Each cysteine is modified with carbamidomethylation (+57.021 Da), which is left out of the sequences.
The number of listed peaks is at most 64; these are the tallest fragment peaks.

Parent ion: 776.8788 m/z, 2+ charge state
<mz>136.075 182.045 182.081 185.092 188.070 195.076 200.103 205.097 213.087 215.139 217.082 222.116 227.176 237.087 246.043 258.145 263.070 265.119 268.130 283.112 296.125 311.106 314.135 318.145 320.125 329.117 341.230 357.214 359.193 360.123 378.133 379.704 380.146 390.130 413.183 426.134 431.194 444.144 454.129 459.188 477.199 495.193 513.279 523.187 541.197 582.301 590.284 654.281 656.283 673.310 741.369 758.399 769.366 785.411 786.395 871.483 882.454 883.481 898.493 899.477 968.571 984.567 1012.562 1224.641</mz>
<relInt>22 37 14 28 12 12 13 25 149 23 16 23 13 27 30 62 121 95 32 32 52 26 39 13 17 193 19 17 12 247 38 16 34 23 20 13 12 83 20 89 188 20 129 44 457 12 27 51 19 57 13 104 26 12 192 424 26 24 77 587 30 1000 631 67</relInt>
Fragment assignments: 182.081: y1, 329.117: y2, 444.144: y3, 541.197: y4, 654.281: y5, 341.230: b3, 513.279: b5, 673.310: b6, 786.395: b7, 899.477: b8, 1012.562: b9, 1224.641: b11, 265.119: y2-CH4SO, 311.106: y2-H2O, 380.146: y3-CH4SO, 426.134: y3-H2O, 477.199: y4-CH4SO, 523.187: y4-H2O, 590.284: y5-CH4SO, 656.283: b6-NH3, 769.366: b7-NH3, 882.454: b8-NH3, 758.399: a7, 871.483: a8, 984.567: a9, 185.092: PD-CO internal, 213.087: PD internal, 227.176: LI internal, 263.070: DM(+15.99) internal, 360.123: PDM(+15.99) internal, 136.075: immonium Y
Assignment: LARGDCLIIPDM(+15.99)Y (almost certain)
Molecular formula: C67H109N17O21S2 | Precursor mass error: +0.3 ppm | Share of listed intensity explained: 85% | Protein: Glutamate dehydrogenase (gdh-1, Q23621) | Taxon: Caenorhabditis elegans

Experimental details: Sample from Caenorhabditis elegans. Conditions of this sample: strain: syp-4::ha(ie29); gfp::cosa-1(meIs8); genotype: HA-tagged SYP-4, GFP-tagged COSA-1; material: meiotic nuclei from germline; time: young adult (48 hours after L1); medium: peptone-enriched nematode growth medium with E. coli OP50; treatment: bait: anti-HA antibody (SYP-4::HA); extract: anti-HA immunoprecipitation, in-gel digestion. Digestion: chymotrypsin.